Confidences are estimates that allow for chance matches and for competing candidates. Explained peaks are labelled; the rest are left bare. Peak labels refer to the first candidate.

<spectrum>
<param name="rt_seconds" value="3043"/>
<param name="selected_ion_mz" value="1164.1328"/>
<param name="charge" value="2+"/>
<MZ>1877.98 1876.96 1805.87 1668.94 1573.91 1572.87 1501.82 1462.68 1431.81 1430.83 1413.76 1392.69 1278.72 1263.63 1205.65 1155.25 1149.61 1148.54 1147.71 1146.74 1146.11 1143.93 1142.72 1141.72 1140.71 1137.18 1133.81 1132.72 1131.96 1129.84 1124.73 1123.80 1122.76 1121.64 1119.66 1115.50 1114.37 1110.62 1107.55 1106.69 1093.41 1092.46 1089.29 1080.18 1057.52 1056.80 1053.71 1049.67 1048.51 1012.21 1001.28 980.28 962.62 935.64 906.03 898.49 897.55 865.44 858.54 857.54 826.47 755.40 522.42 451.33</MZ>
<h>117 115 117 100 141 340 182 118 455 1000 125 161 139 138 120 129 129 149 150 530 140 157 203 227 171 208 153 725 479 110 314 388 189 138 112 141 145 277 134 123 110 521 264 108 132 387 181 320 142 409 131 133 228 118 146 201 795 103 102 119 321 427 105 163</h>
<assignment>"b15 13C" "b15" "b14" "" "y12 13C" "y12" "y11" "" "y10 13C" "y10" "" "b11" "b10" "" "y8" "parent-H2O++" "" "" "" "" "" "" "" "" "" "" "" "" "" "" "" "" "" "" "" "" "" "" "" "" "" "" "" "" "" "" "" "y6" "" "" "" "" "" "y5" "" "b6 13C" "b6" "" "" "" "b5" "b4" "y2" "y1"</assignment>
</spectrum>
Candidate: [+304.2071]-TAYDAAPQGVNNWLAK[+304.2071] [secure]
Theoretical neutral mass: 2326.2567 Da
Error: -2.4 ppm
Cleavages seen: 8 of 15
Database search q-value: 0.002
Specificity: one end was not made by the enzyme
Residues the ladder does not order: T1-D4, P7-Q8, G9-V10, N12-L14

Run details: Sampled organism(s): Homo sapiens. Recorded for this sample: strain: HEK293T; material: cultured cells; extract: AHA-labelled newly synthesized proteins, streptavidin enrichment. For digestion, trypsin was used. How were the spectra acquired? On Orbitrap Fusion Lumos, using CID. The fragment scans are low resolution (about ±0.5 m/z).